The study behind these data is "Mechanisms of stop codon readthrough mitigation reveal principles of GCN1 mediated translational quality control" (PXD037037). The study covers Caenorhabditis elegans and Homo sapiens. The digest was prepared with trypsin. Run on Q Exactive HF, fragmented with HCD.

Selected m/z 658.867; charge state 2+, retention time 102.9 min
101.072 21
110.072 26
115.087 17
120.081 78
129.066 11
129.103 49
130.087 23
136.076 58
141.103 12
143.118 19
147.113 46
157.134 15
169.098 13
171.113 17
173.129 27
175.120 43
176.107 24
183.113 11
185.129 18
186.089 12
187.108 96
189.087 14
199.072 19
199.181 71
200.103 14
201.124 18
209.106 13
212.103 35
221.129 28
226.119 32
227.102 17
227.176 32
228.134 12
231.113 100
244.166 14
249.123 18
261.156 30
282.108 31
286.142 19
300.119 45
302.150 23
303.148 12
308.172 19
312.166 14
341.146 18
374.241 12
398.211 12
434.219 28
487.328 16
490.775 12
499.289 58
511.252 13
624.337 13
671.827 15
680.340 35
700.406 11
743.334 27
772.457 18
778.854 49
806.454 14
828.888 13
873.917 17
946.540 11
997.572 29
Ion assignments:
147.113,y(1) +K
261.156,y(2) +N
374.241,y(3) +L
487.328,y(4) +L
772.457,y(7) +DGI
997.572,y(9) +PQ
499.289,y(9)^2
249.123,b(2) +FT
129.103,y(1)-18
130.087,y(1)-17
490.775,y(9)-17^2
231.113,b(2)-18
302.150,b(3)-18
221.129,a(2)
286.142,internal DGI
341.146,internal PQD
511.252,internal PQDGI
624.337,internal PQDGIL
101.072,imm(Q)
120.081,imm(F)
Matches:
1) FTAPQDGILLNK (prob. 0.99)
Monoisotopic mass: 1315.7136 Da | Matched intensity: 37% | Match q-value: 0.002 | From protein: Protein lin-41 (lin-41, Q9U489) | Protein positions: 671-682 | Species: Caenorhabditis elegans | Measured neutral mass: 1315.719 Da | Residues the ladder does not order: F1-T2, P4-Q5, D6-I8